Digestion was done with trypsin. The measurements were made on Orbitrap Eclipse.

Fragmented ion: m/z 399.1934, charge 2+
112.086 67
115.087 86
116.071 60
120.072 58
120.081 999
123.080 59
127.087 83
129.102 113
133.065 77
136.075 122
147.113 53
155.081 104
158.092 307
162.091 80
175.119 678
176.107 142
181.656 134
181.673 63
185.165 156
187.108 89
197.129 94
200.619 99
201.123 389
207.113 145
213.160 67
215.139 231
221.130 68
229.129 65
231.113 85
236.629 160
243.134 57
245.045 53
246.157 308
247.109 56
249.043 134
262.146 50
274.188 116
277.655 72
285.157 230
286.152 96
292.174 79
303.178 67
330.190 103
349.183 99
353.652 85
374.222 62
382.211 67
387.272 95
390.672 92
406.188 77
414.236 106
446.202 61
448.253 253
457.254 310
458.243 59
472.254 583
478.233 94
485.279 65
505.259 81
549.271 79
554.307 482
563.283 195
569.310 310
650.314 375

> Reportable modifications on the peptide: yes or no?
Nope.

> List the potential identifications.
  FSDVSSR [very strong, 99%]

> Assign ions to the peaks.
{"y1": 175.12, "y2": 262.15, "y3": 349.18, "y4": 448.25, "y5": 563.28, "y6": 650.31, "y1-NH3": 158.09, "a2": 207.11, "immonium R-NH3": 112.09, "immonium F": 120.08}

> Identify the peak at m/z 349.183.
That's y3 at m/z 349.183, in other words the last 3 residues (SSR), charge 1+.

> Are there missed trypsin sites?
There are none.

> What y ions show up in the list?
y1, y2, y3, y4, y5 and y6.

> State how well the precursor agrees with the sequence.
+0.9 ppm, based on a calculated m/z of 399.1930.